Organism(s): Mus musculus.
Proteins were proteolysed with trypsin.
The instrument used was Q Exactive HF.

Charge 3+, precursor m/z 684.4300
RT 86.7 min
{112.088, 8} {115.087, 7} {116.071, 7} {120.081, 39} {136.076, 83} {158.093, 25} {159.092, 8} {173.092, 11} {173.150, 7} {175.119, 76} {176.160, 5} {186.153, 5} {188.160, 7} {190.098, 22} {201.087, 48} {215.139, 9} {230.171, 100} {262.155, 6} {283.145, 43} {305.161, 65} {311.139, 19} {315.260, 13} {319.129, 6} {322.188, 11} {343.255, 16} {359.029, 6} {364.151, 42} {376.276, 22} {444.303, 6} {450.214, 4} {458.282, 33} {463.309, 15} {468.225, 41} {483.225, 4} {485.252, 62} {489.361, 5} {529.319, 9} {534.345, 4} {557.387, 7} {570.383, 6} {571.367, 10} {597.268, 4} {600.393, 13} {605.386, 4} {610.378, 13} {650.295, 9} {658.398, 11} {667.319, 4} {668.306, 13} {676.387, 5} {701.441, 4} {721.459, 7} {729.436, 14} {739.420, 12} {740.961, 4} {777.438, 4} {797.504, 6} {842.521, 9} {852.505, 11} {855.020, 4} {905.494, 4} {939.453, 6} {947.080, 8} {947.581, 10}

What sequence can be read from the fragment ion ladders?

Taking the precursor at m/z 684.4300 with its charge of 3+, we get a neutral mass of 2050.268 Da.

y series, read from the C-terminus, beginning at water plus a proton (19.018):
y1 376.276: +357.258 = K(+229.16)
y2 463.309: +87.033 = S
y3 610.378: +147.069 = F
y4 739.420: +129.042 = E
y5 852.505: +113.085 = L/I
Subtract the last y ion from the whole peptide (MH+): 1198.77 = a gap (residues unknown)

b ions in order from the N-terminus, measured from a proton (1.007):
b1 343.255: +342.248 = L/I with the terminal +229.16
b2 458.282: +115.027 = D
b3 571.367: +113.085 = L/I
b4 658.398: +87.031 = S
b5 729.436: +71.038 = A
b6 842.521: +113.085 = L/I

Joining the ladders at b 842.521 and y 852.505: 357.26 = K(+229.16)

The spectrum matches (tmt)-IDLSAIK(tmt)IEFSK(tmt), whose calculated mass is 2050.265 Da. Telling L from I takes more than these masses.

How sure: high, 99%
Explained peaks: whole tag (230.17) | int EFS (364.15) | imm(F) (120.08) | b2 (458.28) | y1 (376.28) | b1 (343.26) | y2 (463.31) | b5 (729.44) | y3 (610.38) | a1 (315.26) | b7++ (600.39) | y4 (739.42) | b4 (658.40) | y5 (852.51) | b3 (571.37) | b6 (842.52) | b9++ (721.46) | y10++ (797.50) | y6++ (605.39) | y11++ (855.02) | a5 (701.44) | y9++ (740.96)